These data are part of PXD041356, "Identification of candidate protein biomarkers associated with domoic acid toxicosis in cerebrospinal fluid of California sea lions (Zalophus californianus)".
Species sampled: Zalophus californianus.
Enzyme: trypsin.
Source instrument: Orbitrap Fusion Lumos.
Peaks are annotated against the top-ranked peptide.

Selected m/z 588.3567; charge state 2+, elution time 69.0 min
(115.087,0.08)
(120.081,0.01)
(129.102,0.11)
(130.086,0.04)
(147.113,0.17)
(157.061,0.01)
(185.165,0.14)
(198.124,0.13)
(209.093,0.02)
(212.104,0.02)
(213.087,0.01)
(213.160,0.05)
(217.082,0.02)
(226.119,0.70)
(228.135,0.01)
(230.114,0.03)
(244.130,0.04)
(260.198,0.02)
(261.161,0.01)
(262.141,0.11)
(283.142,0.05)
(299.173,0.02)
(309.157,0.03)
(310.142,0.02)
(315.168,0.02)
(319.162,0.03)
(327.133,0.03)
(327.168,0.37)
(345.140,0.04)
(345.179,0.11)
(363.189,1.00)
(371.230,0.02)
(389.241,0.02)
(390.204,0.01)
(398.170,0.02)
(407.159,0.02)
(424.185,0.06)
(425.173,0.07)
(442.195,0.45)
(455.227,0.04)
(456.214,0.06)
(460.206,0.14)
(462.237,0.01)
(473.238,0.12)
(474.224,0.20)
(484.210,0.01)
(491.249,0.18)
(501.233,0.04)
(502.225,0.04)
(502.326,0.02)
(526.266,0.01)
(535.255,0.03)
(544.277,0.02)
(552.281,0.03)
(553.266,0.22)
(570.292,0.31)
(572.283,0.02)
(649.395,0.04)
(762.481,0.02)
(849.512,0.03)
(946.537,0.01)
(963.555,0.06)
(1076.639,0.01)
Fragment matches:
m/z 147.113: y(1)
m/z 260.198: y(2)
m/z 389.241: y(3)
m/z 502.326: y(4)
m/z 649.395: y(5)
m/z 762.481: y(6)
m/z 849.512: y(7)
m/z 963.555: y(8)
m/z 1076.639: y(9)
m/z 213.160: b(2)
m/z 129.102: y(1)-H2O
m/z 130.086: y(1)-NH3
m/z 371.230: y(3)-H2O
m/z 946.537: y(8)-NH3
m/z 185.165: a(2)
m/z 120.081: F immonium
Assignment: VLNSLFLELK
Assignment confidence: probable
PTMs: none
Elemental formula: C56H94N12O15
Intensity explained: 13%
Bond coverage: 9 of 9
Organism: Zalophus californianus
Observed mass: 1174.699 Da